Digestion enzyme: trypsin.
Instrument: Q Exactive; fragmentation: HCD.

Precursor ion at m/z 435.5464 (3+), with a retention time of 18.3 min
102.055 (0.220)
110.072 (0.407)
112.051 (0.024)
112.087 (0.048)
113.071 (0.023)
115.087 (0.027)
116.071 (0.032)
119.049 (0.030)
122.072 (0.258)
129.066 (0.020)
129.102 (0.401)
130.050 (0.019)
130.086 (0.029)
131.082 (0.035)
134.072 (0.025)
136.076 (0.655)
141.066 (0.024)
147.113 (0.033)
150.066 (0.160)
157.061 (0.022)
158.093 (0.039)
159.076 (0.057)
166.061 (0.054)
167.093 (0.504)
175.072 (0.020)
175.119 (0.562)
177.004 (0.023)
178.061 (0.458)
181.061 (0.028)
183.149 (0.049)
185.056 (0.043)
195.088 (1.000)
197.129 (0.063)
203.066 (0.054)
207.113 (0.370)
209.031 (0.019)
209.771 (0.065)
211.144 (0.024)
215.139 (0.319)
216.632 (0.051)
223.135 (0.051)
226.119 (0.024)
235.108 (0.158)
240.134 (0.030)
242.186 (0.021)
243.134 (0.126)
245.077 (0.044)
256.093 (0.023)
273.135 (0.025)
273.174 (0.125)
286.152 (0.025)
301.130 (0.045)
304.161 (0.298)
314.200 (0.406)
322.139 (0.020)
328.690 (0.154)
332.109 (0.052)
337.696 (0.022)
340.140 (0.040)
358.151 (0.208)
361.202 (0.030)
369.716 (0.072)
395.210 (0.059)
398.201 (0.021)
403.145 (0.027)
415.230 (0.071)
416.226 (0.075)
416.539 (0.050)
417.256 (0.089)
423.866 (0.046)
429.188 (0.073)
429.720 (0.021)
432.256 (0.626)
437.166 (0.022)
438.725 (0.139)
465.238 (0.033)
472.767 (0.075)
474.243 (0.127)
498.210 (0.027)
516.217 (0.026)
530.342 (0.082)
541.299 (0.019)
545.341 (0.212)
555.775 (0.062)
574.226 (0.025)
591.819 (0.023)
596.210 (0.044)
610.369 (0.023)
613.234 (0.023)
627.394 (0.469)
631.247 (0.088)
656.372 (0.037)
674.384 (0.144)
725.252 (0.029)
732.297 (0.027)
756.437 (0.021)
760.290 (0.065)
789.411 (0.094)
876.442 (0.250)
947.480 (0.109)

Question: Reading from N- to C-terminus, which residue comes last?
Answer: Arginine, symbol R.

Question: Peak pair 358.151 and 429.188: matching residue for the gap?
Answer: With a residue mass of 71.037, alanine (A) matches the gap of 71.037.

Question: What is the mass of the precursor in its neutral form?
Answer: Using (m/z − 1.00728) × 3, the mass is 1303.617 Da.

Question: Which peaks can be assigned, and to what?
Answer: 175.119 y1+ +R, 304.161 y2+ +E, 432.256 y3+ +K, 216.632 y3++, 545.341 y4+ +I, 273.174 y4++, 674.384 y5+ +E, 337.696 y5++, 789.411 y6+ +D, 395.210 y6++, 876.442 y7+ +S, 438.725 y7++, 947.480 y8+ +A, 474.243 y8++, 555.775 y9++ +Y, 416.539 y10+++ +H, 195.088 b2+ +GH, 358.151 b3+ +Y, 429.188 b4+ +A, 516.217 b5+ +S, 631.247 b6+ +D, 760.290 b7+ +E, 158.093 y1-NH3+, 286.152 y2-H2O+, 415.230 y3-NH3+, 656.372 y5-H2O+, 328.690 y5-H2O++, 429.720 y7-H2O++, 465.238 y8-H2O++, 340.140 b3-H2O+, 498.210 b5-H2O+, 613.234 b6-H2O+, 167.093 a2+, 732.297 a7+, 131.082 AS-CO internal, 141.066 AS-H2O internal, 159.076 AS internal, 175.072 SD-CO internal, 185.056 SD-H2O internal, 203.066 SD internal, 207.113 YA-CO internal, 215.139 EI-CO internal, 235.108 YA internal, 242.186 IK internal, 243.134 EI internal, 245.077 DE internal, 273.135 HY-CO internal, 301.130 HY internal, 322.139 YAS internal, 332.109 SDE internal, 403.145 ASDE internal, 437.166 YASD internal, 102.055 E immonium, 110.072 H immonium, 112.087 R-NH3 immonium, 136.076 Y immonium

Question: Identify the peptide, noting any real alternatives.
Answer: GHYASDEIKER
Confidence: almost certain, 99%